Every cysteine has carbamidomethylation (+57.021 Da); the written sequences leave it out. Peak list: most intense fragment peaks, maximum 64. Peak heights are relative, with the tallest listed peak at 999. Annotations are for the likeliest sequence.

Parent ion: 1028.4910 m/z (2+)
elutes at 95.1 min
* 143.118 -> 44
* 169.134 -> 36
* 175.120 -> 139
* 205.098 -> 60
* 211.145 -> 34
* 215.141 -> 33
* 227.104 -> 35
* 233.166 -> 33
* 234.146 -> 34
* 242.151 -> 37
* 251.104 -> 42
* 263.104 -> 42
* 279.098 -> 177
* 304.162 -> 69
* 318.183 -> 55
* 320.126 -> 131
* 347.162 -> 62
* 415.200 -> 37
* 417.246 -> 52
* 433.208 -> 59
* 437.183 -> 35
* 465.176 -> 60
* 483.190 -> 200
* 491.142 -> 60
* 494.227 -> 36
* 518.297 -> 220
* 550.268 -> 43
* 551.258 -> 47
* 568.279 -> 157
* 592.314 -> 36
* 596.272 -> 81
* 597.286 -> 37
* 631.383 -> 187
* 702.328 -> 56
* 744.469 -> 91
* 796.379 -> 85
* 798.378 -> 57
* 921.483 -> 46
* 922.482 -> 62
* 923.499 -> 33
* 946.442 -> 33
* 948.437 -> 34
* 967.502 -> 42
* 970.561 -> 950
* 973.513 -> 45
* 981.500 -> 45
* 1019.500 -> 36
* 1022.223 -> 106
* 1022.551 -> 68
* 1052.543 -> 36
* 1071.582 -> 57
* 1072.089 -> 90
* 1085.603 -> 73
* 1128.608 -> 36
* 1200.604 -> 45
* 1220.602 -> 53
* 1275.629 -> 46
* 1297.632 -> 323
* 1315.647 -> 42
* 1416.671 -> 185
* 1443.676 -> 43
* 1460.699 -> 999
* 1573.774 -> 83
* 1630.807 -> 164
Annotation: 175.12 -> y1 +R, 304.16 -> y2 +E, 417.25 -> y3 +L, 518.30 -> y4 +T, 631.38 -> y5 +I, 744.47 -> y6 +I, 970.56 -> y8 +PE, 1085.60 -> y9 +D, 1200.60 -> y10 +D, 1297.63 -> y11 +D[Dehydrated], 1460.70 -> y12 +Y, 1573.77 -> y13 +I, 1630.81 -> y14 +G, 279.10 -> b2 +YD, 483.19 -> b4 +FG, 596.27 -> b5 +I, 1443.68 -> y12-NH3, 465.18 -> b4-H2O, 251.10 -> a2, 568.28 -> a5, 205.10 -> int(FG), 215.14 -> int(IT), 227.10 -> int(PE), 263.10 -> int(DF), 318.18 -> int(FGI), 320.13 -> int(DFG), 433.21 -> int(DFGI), 491.14 -> int(YD[Dehydrated]DD)
Suggested sequence: YDFGIYD[Dehydrated]DDPEIITLER
Estimated confidence: very likely, 85%
Not ruled out: other (long shot, 15%)
Modified residues: dehydration on D7 | Calculated mass: 2054.9473 Da | Precursor mass error: +9.8 ppm | Cleavages seen: 14 of 16 | Protein: DnaJ homolog subfamily C member 10 (DNAJC10, Q8IXB1) | Measured neutral mass: 2054.967 Da | Order not fixed by the main ion series: Y1-D2, P10-E11

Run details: Source species: Homo sapiens. The study asks how tyrosine phosphorylation of RIPK1 regulates TNF-induced cell death and inflammation. For the proteomics part, Flag-tagged human RIPK1 was overexpressed in HEK293T cells and immunoprecipitated to identify associated proteins, including candidate kinases, by LC-MS/MS of excised gel bands. Experimental condition: strain: HEK293T; material: cells; genotype: overexpression of Flag-tagged human RIPK1; treatment: anti-Flag pull-down of Flag-RIPK1; extract: anti-Flag immunoprecipitate, in-gel tryptic digest. The protease used was trypsin. The measurements used Orbitrap Fusion as the mass spectrometer and HCD for fragmentation.